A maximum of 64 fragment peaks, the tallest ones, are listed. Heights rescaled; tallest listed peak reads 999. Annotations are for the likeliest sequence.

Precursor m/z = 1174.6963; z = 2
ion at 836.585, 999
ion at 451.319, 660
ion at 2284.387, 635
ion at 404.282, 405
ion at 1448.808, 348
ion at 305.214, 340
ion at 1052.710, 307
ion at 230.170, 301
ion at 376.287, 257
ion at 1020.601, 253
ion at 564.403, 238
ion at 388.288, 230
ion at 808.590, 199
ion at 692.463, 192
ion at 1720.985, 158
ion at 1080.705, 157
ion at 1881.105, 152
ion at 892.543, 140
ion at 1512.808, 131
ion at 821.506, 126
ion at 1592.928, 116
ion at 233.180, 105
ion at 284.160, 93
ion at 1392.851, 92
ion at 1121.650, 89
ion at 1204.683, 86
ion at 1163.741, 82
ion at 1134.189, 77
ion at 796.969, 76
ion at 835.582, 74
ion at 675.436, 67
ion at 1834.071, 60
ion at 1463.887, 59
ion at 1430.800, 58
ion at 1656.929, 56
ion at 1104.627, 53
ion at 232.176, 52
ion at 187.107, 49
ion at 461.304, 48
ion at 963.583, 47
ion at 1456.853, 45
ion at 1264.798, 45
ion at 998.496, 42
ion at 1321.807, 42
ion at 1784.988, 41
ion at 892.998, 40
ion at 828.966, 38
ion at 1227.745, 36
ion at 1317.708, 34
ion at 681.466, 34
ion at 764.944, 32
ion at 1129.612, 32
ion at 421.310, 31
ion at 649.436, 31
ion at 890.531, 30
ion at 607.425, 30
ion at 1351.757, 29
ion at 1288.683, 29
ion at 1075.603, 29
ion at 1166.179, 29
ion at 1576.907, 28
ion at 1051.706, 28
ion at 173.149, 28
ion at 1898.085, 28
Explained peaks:
ion	m/z
y1+ +K(+304.21)	451.32
y2+ +I	564.40
y3+ +Q	692.46
y4+ +E	821.51
y5+ +A	892.54
y6+ +A	963.58
y7+ +G	1020.60
y8+ +T	1121.65
y11+ +PFM(+15.99)	1512.81
b1+ +(+304.21)-V	404.28
b2+ +K(+304.21)	836.59
b4+ +PF	1080.71
b5+ +M(+15.99)	1227.75
b8+ +TGA	1456.85
b10+ +AE	1656.93
b10++	828.97
b11+ +Q	1784.99
b11++	893.00
b12+ +I	1898.09
y3-NH3+	675.44
y8-NH3+	1104.63
y9-CH4SO+	1204.68
y10-CH4SO+	1351.76
y11-CH4SO+	1448.81
y12-CH4SO+	1881.11
b5-CH4SO+	1163.74
b6-CH4SO+	1264.80
b7-CH4SO+	1321.81
b8-CH4SO+	1392.85
b9-CH4SO+	1463.89
b10-CH4SO+	1592.93
b11-CH4SO+	1720.99
b12-CH4SO+	1834.07
a1+	376.29
a2+	808.59
a4+	1052.71
precursor-NH3++	1166.18
tag ion	305.21
Possible peptides:
* (+304.21)-VK(+304.21)PFM(+15.99)TGAAEQIK(+304.21) (secure, 99%)
Monoisotopic mass: 2347.3755 Da; Precursor mass error: +1.1 ppm; Bond coverage: 11 of 12; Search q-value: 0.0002; Neutral mass: 2347.378 Da; Stretches of unproven order: P3-F4

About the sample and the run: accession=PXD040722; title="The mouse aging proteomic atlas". Sample origin: Mus musculus. The sample: strain: C57BL/6J; genotype: wild type; mixed in run: ages 6, 15, 24 and 30 months. Protease for the digest: trypsin. For these measurements the instrument was Orbitrap Fusion Lumos.